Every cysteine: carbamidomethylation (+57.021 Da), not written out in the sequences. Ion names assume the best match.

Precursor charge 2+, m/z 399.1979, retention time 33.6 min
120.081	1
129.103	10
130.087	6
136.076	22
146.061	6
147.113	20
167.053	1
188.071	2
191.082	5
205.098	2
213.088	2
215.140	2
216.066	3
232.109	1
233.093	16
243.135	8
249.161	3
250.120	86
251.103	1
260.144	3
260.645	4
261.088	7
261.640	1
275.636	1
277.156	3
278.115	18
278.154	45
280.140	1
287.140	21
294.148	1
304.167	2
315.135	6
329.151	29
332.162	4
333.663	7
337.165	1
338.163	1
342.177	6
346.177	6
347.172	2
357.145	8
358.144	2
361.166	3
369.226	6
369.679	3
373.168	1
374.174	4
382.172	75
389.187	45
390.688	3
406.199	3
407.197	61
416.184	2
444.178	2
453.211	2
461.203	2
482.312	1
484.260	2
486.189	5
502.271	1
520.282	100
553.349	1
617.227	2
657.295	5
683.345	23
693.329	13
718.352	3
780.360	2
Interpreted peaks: y1 +K = 147.113; y2 +M = 278.154; y3 +E = 407.197; y4 +I = 520.282; y4^2+ = 260.645; y5 +Y = 683.345; y5^2+ = 342.177; b2 +NY = 278.115; y1-18 = 129.103; y1-17 = 130.087; y2-18 = 260.144; y3-18 = 389.187; y4-18 = 502.271; y5-17^2+ = 333.663; b2-17 = 261.088; b3-17 = 374.174; a2 = 250.120; precursor-17^2+ = 390.688; int IE-28 = 215.140; int IE = 243.135; int YI-28 = 249.161; int YI = 277.156; int YIE = 406.199; Imm-Y = 136.076
First choice: NYIEMK (0.80) or NYLEMK (0.15)
Observed mass: 796.381 Da

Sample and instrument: The analysed material came from Homo sapiens. Digestion: trypsin. Frag. method: HCD.